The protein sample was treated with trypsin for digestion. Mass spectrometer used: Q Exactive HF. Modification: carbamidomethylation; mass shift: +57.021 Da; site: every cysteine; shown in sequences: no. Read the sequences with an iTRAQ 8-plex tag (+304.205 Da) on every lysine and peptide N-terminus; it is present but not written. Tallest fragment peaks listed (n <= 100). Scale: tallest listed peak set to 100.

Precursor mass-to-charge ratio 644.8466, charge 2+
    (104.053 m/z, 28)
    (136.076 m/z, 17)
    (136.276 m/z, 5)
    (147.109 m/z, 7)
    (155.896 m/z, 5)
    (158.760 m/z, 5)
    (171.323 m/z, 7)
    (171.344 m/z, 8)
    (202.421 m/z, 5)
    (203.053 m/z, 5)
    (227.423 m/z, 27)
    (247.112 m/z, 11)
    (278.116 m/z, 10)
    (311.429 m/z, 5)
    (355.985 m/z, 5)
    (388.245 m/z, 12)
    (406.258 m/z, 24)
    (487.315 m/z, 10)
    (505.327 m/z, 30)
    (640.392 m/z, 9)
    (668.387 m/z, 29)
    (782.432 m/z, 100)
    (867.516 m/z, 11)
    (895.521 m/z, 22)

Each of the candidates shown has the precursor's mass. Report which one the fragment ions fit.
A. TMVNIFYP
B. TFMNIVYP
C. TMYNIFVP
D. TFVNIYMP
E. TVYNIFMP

The answer is E.

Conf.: very strong, 99%
Peak annotations:
| m/z | ion |
|---|---|
| 104.053 | imm(M) |
| 136.076 | imm(Y) |
| 247.112 | y2 |
| 406.258 | b1 |
| 487.315 | b2-H2O |
| 505.327 | b2 |
| 640.392 | a3 |
| 668.387 | b3 |
| 782.432 | b4 |
| 867.516 | a5 |
| 895.521 | b5 |